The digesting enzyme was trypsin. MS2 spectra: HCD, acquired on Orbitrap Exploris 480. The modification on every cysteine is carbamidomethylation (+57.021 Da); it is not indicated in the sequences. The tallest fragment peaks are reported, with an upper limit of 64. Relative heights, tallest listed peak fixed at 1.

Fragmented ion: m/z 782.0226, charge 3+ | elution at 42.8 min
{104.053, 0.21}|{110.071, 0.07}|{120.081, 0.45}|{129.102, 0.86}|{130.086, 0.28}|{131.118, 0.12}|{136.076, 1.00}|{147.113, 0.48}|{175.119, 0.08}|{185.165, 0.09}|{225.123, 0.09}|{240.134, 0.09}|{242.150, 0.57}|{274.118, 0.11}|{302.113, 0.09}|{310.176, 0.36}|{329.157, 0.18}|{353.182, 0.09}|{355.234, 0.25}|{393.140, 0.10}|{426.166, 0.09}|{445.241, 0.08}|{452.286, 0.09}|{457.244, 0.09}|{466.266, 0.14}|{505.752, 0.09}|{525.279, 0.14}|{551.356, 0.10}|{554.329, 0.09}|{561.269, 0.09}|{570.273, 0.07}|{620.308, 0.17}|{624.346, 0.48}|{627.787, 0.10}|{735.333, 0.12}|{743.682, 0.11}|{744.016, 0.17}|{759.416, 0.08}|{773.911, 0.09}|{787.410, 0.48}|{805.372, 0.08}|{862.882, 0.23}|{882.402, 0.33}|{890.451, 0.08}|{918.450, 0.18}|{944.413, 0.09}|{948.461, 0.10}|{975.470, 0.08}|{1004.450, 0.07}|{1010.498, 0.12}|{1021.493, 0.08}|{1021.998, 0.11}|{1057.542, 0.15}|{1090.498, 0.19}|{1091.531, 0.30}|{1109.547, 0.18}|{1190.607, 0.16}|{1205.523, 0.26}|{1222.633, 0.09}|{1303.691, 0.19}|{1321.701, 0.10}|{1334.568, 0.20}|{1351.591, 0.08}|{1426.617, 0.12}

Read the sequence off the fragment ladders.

Precursor m/z = 782.0226, charge = 3+, neutral mass = 2343.046 Da.

Here is the y series, read from the C-terminus and starting from water plus a proton (19.018):
y1 147.113: +128.095 = K
y2 310.176: +163.063 = Y
y3 457.244: +147.068 = F
y4 620.308: +163.064 = Y
y5 735.333: +115.025 = D
y6 882.402: +147.069 = F
y7 1010.498: +128.096 = K
y 1426.617: +416.119 = a stretch of undetermined residues
Spacing between the final y ion and MH+: 917.44 = a stretch of undetermined residues

b ladder, read from the N-terminal end, beginning with a proton (1.007):
b 329.157: +328.150 = a stretch of undetermined residues
b 525.279: +196.122 = a gap that fits P + V (order open)
b 624.346: +99.067 = V
b 787.410: +163.064 = Y
b 918.450: +131.040 = M
b 975.470: +57.020 = G
b 1090.498: +115.028 = D
b 1205.523: +115.025 = D
b 1334.568: +129.045 = E

Putting the steps together: {328.150}{196.122}VYMGDDEKFDYFYK. This is not a full sequence.

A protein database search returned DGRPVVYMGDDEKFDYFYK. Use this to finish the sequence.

DGR accounts for the 328.150 gap (calc. 328.150).
PV accounts for the 196.122 gap (calc. 196.121).
The peptide's calculated mass is 2343.052 Da.

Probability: 99%
Marked peaks:
y1	147.11
y2	310.18
y3	457.24
y4	620.31
y5	735.33
y6	882.40
y7	1010.50
y7^2+	505.75
y8^2+	570.27
y9^2+	627.79
y11	1426.62
y18^3+	743.68
b3	329.16
b5	525.28
b6	624.35
b7	787.41
b8	918.45
b9	975.47
b10	1090.50
b11	1205.52
b12	1334.57
b14^2+	805.37
b15^2+	862.88
b16^2+	944.41
y1-H2O	129.10
y1-NH3	130.09
y8-H2O^2+	561.27
y10-H2O	1351.59
a7	759.42
a8	890.45
internal-FDY	426.17
imm. M	104.05
imm. F	120.08
imm. Y	136.08
y18^3+ M+1	744.02